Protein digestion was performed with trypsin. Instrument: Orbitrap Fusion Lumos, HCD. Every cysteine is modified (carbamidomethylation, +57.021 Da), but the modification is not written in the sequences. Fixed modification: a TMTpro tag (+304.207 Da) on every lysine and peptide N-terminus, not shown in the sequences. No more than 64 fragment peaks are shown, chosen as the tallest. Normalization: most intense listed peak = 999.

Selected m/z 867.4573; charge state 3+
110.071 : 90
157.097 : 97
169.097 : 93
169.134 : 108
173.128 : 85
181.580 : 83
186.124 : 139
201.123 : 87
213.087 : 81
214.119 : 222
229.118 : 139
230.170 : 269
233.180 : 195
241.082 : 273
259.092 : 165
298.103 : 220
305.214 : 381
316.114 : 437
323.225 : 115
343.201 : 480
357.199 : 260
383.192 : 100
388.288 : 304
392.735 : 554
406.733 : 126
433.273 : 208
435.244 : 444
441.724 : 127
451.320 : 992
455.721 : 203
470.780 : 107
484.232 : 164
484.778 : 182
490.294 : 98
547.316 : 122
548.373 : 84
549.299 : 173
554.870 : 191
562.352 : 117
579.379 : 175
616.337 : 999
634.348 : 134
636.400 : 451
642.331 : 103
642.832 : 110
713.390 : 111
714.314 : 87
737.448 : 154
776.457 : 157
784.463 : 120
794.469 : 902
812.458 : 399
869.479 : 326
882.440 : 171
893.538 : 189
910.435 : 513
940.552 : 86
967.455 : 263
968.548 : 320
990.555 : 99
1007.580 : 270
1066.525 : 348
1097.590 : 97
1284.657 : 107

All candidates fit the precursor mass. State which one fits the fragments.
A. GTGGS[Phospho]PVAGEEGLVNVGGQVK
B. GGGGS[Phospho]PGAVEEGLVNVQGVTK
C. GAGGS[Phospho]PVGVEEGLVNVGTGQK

C.

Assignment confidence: 99%
Peak annotations:
internal-VG	157.097
internal-VN-CO	186.124
internal-VE-CO	201.123
internal-VN	214.119
internal-VE	229.118
internal-EE-H2O	241.082
internal-EE	259.092
internal-EEG-H2O	298.103
cleaved tag	305.214
internal-EEG	316.114
b2	433.273
y1	451.320
b3	490.294
b4	547.316
y2-NH3	562.352
y2	579.379
b5-H3PO4	616.337
y3	636.400
b6-H3PO4	713.390
b5	714.314
y4	737.448
y5-H2O	776.457
y5	794.469
b7-H3PO4	812.458
b8-H3PO4	869.479
a7	882.440
y6	893.538
b7	910.435
b8	967.455
b9-H3PO4	968.548
y7-NH3	990.555
y7	1007.580
b9	1066.525
b10-H3PO4	1097.590